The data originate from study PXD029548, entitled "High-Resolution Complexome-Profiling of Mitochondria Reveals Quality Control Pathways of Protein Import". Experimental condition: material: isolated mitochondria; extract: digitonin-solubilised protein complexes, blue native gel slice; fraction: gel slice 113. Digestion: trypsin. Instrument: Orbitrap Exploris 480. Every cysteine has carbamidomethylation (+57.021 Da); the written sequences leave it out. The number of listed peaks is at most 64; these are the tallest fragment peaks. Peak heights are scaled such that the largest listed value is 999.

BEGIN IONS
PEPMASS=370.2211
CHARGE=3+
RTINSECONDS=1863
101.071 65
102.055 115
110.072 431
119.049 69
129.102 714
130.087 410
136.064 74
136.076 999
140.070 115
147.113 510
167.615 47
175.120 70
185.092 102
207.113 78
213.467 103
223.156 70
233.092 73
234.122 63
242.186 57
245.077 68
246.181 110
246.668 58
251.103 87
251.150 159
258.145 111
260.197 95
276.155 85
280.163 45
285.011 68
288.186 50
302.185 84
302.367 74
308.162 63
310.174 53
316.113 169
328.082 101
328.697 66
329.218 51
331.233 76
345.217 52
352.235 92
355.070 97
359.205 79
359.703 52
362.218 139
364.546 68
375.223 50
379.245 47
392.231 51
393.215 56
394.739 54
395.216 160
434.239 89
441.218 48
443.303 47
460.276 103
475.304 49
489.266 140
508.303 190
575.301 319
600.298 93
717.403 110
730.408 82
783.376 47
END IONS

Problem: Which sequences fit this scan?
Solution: KLHLQNVEK (prob. 99%)

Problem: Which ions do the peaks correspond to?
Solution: 129.102 -> y1-18; 147.113 -> y1; 110.072 -> H immonium; 130.087 -> y1-17; 489.266 -> y4; 362.218 -> b3-17; 102.055 -> E immonium; 258.145 -> y2-18; 717.403 -> b6-17; 600.298 -> y5-17; 434.239 -> y7^2; 276.155 -> y2; 302.185 -> b5-17^2; 730.408 -> y6; 359.205 -> b6-17^2; 364.546 -> prec-17^3; 101.071 -> Q immonium; 246.668 -> b4^2; 242.186 -> b2; 375.223 -> y3; 475.304 -> b4-17; 379.245 -> b3

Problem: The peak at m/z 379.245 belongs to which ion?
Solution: It is b3 at m/z 379.245: the first 3 residues (KLH), charge 1+.

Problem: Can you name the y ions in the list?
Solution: y1, y2, y3, y4, y6 and y7.

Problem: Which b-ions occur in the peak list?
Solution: b2, b3 and b4.

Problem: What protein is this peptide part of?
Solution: Mitochondrial inner membrane i-AAA protease supercomplex subunit MGR1 (MGR1, P25573), residues 311 to 319.